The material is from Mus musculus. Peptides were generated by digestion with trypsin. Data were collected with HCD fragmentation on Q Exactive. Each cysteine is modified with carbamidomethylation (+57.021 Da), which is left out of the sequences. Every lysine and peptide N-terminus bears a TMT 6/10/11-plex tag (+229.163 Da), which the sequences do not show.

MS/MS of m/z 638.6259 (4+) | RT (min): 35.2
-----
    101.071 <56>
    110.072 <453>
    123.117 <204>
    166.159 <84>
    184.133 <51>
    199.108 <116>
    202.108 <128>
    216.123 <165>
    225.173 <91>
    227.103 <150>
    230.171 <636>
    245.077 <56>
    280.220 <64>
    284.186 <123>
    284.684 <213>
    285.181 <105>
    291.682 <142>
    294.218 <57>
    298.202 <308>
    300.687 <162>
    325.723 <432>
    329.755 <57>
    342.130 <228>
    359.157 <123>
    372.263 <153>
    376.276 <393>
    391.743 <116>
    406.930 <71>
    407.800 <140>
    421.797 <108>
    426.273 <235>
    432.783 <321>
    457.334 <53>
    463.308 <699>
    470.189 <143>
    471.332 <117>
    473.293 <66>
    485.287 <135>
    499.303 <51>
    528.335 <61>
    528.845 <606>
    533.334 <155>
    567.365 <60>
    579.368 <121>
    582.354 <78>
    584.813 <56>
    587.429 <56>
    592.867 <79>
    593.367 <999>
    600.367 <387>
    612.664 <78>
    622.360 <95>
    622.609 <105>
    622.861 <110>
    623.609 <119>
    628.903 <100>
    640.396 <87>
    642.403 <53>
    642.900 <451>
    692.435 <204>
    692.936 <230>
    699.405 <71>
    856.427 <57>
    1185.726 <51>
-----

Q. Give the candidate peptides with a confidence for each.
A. KVGVVDEVVPEDQVHSK (secure)

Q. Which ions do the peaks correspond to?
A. imm. Q 101.071, imm. H 110.072, PE-CO internal 199.108, PE internal 227.103, cleaved tag 230.171, DE internal 245.077, y3-H2O 2+ 291.682, b1 2+ 294.218, y3 2+ 300.687, PED internal 342.130, b3 2+ 372.263, y1 376.276, b4 2+ 421.797, y2 463.308, PEDQ internal 470.189, b5 2+ 471.332, b6 2+ 528.845, y3-H2O 582.354, y8 2+ 584.813, b1 587.429, b7 2+ 593.367, y3 600.367, b8 2+ 642.900, b9 2+ 692.435, b9 2+ isotope 692.936, b7 1185.726

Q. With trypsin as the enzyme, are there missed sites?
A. The number of missed sites is 1: after K1.

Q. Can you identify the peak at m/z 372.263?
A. The peak at m/z 372.263 is b3 2+: the first 3 residues (KVG), charge 2+.

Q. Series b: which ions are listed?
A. b1, b3, b4, b5, b6, b7, b8 and b9.